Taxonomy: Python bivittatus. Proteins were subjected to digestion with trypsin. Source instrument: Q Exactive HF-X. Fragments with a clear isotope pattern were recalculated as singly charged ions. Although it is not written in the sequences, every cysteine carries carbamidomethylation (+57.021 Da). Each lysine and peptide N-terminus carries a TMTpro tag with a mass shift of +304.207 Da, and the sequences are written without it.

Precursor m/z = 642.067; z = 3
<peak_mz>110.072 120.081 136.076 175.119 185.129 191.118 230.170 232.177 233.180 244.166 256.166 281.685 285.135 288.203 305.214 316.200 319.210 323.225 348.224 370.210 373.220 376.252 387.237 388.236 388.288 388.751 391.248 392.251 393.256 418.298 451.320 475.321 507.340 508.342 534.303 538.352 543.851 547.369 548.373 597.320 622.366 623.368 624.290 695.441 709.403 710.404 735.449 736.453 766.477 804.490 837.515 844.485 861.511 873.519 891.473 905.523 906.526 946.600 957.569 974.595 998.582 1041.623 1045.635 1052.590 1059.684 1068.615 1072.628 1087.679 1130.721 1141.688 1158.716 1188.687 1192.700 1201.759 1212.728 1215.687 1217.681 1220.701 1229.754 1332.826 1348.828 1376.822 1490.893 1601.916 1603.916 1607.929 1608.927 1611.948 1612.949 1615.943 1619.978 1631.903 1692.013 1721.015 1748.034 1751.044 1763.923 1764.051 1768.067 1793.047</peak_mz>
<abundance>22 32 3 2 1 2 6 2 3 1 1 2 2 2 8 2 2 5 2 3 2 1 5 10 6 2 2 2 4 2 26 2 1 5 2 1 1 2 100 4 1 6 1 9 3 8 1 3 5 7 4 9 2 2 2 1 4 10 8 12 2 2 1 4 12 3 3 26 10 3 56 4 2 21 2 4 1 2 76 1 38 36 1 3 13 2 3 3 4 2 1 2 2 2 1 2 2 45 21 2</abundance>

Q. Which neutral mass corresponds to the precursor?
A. By the relation M = (m/z − 1.00728) × 3, M is 1923.179 Da.

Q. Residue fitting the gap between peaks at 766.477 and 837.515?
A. The gap equals 71.038 and corresponds to alanine (A), which has a residue mass of 71.037.

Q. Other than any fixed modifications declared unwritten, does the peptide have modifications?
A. Negative.

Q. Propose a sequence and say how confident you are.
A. TRIEGLLAAFPK - firm, 99%

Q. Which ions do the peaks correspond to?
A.
* 120.08 = immonium F
* 185.13 = internal LA
* 256.17 = internal LAA
* 281.69 = b2^2
* 305.21 = tag ion
* 348.22 = y3^2
* 451.32 = y1
* 548.37 = y2
* 695.44 = y3
* 766.48 = y4
* 804.49 = b4
* 837.52 = y5
* 844.49 = b5-17
* 861.51 = b5
* 946.60 = a6
* 957.57 = b6-17
* 974.60 = b6
* 1059.68 = a7
* 1087.68 = b7
* 1130.72 = a8
* 1141.69 = b8-17
* 1158.72 = b8
* 1201.76 = a9
* 1212.73 = b9-17
* 1229.75 = b9
* 1348.83 = a10
* 1376.82 = b10